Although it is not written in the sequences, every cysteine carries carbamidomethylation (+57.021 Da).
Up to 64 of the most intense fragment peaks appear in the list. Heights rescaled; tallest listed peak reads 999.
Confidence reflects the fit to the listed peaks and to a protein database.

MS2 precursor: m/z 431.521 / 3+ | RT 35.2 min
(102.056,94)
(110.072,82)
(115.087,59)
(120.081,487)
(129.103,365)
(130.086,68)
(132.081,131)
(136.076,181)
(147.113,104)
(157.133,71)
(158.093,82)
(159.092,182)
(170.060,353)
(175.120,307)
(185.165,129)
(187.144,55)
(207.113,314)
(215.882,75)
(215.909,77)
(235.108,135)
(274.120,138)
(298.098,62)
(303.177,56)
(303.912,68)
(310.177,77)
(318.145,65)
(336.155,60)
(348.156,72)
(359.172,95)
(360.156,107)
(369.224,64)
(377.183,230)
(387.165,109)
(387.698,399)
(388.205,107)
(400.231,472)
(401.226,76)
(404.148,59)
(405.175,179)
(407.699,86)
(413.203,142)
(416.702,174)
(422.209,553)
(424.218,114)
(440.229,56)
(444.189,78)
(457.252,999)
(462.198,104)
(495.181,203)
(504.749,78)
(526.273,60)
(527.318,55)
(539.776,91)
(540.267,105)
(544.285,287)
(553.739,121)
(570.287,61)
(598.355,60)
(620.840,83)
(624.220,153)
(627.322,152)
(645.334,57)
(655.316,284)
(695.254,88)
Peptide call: WCHDNGVNYK
Est. probability: 90%
Chemical formula: C56H77N17O17S
Share of listed intensity explained: 13%
Backbone bonds with an ion: 4 of 9
Neutral mass: 1291.541 Da
Stretches of unproven order: C2-V7
Annotated peaks: immonium H = 110.072; y_1-H2O = 129.103; y_1-NH3 = 130.086; immonium Y = 136.076; y_1 = 147.113; immonium W = 159.092; y_2 = 310.177; y_3 = 424.218; y_9++ = 553.739

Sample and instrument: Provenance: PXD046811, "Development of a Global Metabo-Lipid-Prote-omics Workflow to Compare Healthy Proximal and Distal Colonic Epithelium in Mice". The sample material stems from Mus musculus. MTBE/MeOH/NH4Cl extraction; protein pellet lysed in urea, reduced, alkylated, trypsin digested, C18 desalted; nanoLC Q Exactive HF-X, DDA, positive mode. Conditions of this sample: genotype: wild type; health: healthy. Digestion of the proteins employed trypsin. Instrument: Q Exactive HF-X (fragmentation by HCD).